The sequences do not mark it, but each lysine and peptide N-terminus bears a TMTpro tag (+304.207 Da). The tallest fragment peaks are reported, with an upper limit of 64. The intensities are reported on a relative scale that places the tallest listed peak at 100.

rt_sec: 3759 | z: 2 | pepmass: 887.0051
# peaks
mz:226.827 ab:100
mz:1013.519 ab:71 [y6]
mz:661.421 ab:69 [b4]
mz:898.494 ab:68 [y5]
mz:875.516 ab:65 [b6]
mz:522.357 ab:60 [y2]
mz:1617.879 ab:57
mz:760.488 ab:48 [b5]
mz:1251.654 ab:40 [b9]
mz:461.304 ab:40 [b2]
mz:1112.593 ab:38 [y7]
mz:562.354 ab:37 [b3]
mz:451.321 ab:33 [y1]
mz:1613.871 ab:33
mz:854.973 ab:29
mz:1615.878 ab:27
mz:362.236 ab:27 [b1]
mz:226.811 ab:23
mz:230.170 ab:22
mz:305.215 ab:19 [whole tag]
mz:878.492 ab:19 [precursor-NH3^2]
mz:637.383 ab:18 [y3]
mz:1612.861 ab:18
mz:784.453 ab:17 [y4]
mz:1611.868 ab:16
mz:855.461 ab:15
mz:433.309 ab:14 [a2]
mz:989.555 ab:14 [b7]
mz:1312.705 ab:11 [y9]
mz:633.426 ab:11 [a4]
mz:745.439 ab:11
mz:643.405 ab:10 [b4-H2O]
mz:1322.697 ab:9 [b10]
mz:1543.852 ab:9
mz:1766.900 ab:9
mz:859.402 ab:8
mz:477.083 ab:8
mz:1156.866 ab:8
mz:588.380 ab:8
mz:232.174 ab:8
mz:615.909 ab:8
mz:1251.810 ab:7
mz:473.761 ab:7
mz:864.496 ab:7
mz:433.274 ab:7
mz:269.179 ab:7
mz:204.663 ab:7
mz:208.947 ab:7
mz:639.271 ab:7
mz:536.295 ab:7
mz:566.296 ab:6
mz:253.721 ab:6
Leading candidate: GVTVVN(+0.98)NFDAK
Est. probability: 0.99
Formula: C67[13C]14H131N15[15N]4O24; Mass error: -0.5 ppm; Bond coverage: 10 of 10; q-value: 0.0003; Residues whose order the peaks leave open: none

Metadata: Protein digestion was performed with trypsin. For these measurements the instrument was Orbitrap Fusion Lumos.